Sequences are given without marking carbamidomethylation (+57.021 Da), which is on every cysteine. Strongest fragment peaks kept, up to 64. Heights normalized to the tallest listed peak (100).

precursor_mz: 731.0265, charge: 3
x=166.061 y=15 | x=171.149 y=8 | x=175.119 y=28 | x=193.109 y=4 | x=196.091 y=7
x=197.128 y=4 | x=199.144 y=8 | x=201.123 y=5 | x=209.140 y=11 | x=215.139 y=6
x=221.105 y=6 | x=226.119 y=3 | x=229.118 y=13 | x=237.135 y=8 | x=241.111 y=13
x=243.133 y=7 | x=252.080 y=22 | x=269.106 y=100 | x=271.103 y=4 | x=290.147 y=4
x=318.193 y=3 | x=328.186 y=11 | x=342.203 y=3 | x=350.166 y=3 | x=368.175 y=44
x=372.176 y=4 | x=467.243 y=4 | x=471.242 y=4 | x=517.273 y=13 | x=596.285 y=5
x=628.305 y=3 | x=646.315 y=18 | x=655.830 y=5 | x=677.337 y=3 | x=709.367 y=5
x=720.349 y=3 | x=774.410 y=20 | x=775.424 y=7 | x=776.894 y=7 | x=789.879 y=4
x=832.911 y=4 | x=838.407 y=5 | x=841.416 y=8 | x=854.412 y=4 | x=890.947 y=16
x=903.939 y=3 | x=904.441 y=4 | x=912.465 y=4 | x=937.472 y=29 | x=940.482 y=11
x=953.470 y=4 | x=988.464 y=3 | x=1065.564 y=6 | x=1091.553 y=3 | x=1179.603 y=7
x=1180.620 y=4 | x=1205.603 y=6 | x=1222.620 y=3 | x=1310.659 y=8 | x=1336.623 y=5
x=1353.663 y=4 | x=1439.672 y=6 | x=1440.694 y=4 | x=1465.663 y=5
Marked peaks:
m/z 175.119: y1
m/z 290.147: y2
m/z 517.273: y4
m/z 646.315: y5
m/z 774.410: y6
m/z 937.472: y7
m/z 1222.620: y9
m/z 1353.663: y10
m/z 677.337: y10^2+
m/z 269.106: b2
m/z 368.175: b3
m/z 467.243: b4
m/z 596.285: b5
m/z 709.367: b6
m/z 838.407: b7
m/z 628.305: y5-H2O
m/z 1091.553: y8-NH3
m/z 1336.623: y10-NH3
m/z 1465.663: y11-NH3
m/z 789.879: y12-NH3^2+
m/z 903.939: y14-NH3^2+
m/z 953.470: y15-NH3^2+
m/z 350.166: b3-H2O
m/z 241.111: a2
m/z 171.149: internal VV-CO
m/z 199.144: internal VV
m/z 201.123: internal VE-CO
m/z 209.140: internal HV-CO
m/z 215.139: internal EI-CO
m/z 229.118: internal VE
m/z 237.135: internal HV
m/z 243.133: internal EI
m/z 328.186: internal VVE
m/z 342.203: internal VEI
m/z 372.176: internal EIE
m/z 471.242: internal VEIE
m/z 904.441: y14-NH3^2+ iso1
Likeliest peptide: MHVVEIEMNK(carb)YKENLDR
Match probability: 80%
Close rivals: anything else (20%)
Observed mass: 2190.058 Da

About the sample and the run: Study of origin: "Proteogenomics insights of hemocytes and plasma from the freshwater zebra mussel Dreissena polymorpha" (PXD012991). The sample analysed here came from Dreissena polymorpha. The proteins underwent trypsin digestion. Instrument | Q Exactive.